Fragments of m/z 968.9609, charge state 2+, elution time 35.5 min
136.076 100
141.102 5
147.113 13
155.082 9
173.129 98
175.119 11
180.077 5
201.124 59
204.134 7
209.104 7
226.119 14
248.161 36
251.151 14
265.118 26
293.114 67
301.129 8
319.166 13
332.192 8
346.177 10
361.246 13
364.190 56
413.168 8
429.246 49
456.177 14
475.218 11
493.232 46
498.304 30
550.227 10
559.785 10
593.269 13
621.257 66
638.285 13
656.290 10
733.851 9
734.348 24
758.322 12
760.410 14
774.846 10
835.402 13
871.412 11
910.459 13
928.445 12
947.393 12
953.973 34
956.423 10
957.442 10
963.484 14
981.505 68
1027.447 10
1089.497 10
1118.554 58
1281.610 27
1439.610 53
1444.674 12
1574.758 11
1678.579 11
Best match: SIYEYYHALD[Dehydrated]SDHLTK
Assignment confidence: low
Could also be: SIYEYYHALDSD[Dehydrated]HLTK [low]; SIYEYYHALDS[Dehydrated]DHLTK [very low]
These differ only in where the modification sits.
Measured neutral mass: 1935.907 Da
Peak annotations for the leading candidate:
136.076 → imm(Y)
147.113 → y1
173.129 → a2
201.124 → b2
209.104 → int. HA
248.161 → y2
251.151 → int. HL
265.118 → int. YE-CO
293.114 → int. YE
301.129 → int. YH
346.177 → b3-H2O
361.246 → y3
364.190 → b3
413.168 → int. LD[Dehydrated]SD
456.177 → int. YEY
475.218 → b4-H2O
493.232 → b4
498.304 → y4
559.785 → y10++
638.285 → b5-H2O
656.290 → b5
910.459 → y8
956.423 → b7
963.484 → y9-H2O
981.505 → y9
1027.447 → b8
1118.554 → y10
1281.610 → y11
1439.610 → b12
1444.674 → y12

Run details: The sample was obtained from Homo sapiens. Conditions of this sample: material: in vitro kinase reaction (recombinant GST-HIF1a); treatment: kinase: PLK1 K82R (kinase-dead control). The protease here was trypsin. Spectra were recorded on Q Exactive using HCD fragmentation.